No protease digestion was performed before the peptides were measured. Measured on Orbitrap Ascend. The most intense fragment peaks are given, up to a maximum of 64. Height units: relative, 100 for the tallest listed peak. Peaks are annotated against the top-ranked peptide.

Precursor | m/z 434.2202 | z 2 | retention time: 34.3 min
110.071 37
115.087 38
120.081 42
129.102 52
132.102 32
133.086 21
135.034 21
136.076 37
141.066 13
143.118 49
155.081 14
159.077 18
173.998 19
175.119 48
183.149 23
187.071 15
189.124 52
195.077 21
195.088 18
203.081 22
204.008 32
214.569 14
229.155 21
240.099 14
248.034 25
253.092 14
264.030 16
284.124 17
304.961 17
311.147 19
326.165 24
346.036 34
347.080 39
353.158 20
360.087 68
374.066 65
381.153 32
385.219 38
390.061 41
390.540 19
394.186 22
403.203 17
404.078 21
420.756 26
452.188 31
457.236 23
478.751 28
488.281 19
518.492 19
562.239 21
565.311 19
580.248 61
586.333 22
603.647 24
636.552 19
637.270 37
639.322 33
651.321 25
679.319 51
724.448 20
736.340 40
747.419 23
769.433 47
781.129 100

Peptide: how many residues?
It contains 9 residues.

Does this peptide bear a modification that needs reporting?
No.

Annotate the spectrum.
b6: 580.248
y2: 189.124
b7: 679.319
b8: 736.340
Imm-H: 110.071
y1: 132.102
b4: 381.153
b5: 452.188
a7: 651.321
GHAQ internal: 394.186
b6-H2O: 562.239
a4: 353.158
a2: 159.077
b2: 187.071

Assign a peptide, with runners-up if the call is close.
GEGHAQVGL
Certainty: 99%

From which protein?
TPR and ankyrin repeat-containing protein 1 (TRANK1, O15050), residues 743 to 751.

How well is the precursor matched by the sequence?
By calculation the m/z is 434.2196, which means an error of +1.4 ppm.

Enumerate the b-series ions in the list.
b2, b4, b5, b6, b7 and b8.

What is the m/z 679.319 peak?
m/z 679.319 represents b7, namely the first 7 residues (GEGHAQV), charge 1+.